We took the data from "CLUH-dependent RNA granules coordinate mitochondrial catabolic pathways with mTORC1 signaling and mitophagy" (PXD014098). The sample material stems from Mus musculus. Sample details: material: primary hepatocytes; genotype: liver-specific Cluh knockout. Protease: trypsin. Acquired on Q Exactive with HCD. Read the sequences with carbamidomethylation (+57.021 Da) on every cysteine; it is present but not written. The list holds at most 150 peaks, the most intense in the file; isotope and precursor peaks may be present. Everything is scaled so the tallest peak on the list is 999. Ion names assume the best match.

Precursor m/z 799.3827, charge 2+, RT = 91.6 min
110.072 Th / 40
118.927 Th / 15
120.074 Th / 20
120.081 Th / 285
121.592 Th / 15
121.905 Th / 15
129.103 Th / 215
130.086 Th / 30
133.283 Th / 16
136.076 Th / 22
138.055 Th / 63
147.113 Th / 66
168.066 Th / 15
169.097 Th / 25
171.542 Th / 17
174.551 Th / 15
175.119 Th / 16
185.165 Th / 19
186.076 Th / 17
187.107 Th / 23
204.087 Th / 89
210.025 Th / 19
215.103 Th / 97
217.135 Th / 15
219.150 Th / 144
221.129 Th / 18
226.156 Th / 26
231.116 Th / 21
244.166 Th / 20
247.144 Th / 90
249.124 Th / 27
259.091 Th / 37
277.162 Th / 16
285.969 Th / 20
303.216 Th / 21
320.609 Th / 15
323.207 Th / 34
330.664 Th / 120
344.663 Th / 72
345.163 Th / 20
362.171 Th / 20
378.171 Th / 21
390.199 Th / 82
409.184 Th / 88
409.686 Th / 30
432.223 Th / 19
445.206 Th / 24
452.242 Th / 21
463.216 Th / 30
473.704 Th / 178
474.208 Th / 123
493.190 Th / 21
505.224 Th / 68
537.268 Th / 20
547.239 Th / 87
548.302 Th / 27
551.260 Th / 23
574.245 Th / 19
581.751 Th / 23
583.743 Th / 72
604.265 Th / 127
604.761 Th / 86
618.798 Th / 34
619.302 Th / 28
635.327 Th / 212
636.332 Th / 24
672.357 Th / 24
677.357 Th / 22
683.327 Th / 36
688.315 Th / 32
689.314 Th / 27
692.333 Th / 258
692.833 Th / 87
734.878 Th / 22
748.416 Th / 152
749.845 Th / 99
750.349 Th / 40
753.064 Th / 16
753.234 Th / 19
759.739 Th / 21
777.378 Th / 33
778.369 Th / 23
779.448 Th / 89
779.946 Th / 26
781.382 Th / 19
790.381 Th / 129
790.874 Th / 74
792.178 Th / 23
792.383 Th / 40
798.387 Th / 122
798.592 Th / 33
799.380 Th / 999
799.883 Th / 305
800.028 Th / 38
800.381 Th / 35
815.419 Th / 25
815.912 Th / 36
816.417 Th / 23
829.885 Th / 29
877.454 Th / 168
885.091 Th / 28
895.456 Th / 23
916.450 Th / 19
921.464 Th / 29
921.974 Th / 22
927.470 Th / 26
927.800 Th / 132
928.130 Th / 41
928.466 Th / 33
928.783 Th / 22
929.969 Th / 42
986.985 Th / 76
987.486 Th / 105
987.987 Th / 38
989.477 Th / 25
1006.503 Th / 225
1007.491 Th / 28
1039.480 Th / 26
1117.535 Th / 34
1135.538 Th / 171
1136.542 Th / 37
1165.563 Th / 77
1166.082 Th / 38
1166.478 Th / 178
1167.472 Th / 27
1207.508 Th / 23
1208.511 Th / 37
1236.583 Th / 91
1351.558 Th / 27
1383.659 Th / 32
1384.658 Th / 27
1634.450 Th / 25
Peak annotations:
y1 147.11
y2 303.22
y4 548.30
y5 635.33
y6 748.42
y7 877.45
y8 1006.50
y9 1135.54
y10 1236.58
y10^2 618.80
y11 1383.66
y11^2 692.33
y12^2 749.85
b2 215.10
b3 362.17
b4 463.22
y1-H2O 129.10
y1-NH3 130.09
y8-NH3 989.48
y9-H2O 1117.54
y11-H2O^2 683.33
b4-H2O 445.21
b5-H2O 574.25
a2 187.11
p-H2O^2 790.38
p^2 799.38
int. DFTE 493.19
imm F 120.08
y10^2 M+1 619.30
y5 M+1 636.33
y11^2 M+1 692.83
y12^2 M+1 750.35
p^2 M+1 799.88
p^2 M+2 800.38
y9 M+1 1136.54
y11 M+1 1384.66
Peptide call: VDFTEEEISNMRK - 99%
Molecular formula: C67H108N18O25S
Monoisotopic mass: 1596.7454 Da
Error: +3.4 ppm
Explained intensity: 50%
Measured neutral mass: 1596.751 Da